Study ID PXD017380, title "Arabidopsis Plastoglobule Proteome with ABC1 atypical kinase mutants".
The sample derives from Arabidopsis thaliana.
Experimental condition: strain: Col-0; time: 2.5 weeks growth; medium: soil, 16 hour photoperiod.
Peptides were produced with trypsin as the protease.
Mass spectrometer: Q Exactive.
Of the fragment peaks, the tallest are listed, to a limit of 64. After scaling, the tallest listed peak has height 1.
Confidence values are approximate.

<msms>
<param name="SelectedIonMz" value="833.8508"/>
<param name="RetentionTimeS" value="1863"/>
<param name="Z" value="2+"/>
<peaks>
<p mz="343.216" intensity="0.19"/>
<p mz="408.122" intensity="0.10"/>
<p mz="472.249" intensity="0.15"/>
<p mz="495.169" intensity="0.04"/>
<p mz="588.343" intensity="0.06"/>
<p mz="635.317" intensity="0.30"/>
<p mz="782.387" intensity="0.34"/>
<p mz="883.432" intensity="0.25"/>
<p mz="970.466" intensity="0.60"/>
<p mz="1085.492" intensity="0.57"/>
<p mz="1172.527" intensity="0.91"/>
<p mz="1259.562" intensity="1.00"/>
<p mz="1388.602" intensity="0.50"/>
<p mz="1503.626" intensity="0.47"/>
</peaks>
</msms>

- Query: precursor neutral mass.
  It comes to 1665.687 Da, via (m/z − 1.00728) × 2.

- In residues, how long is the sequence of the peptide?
  14 residues long.

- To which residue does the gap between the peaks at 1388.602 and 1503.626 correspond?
  Observed 115.024, residue mass 115.027, matched to aspartate (D).

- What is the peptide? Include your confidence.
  {"YDESSDSTFYEAPR": "99%"}

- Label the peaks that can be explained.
  472.249: y4
495.169: b4
635.317: y5
782.387: y6
883.432: y7
970.466: y8
1085.492: y9
1172.527: y10
1259.562: y11
1388.602: y12
1503.626: y13

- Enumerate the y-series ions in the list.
  y4, y5, y6, y7, y8, y9, y10, y11, y12 and y13.

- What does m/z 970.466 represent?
  m/z 970.466 is labelled y8, which refers to the last 8 residues (STFYEAPR), charge 1+.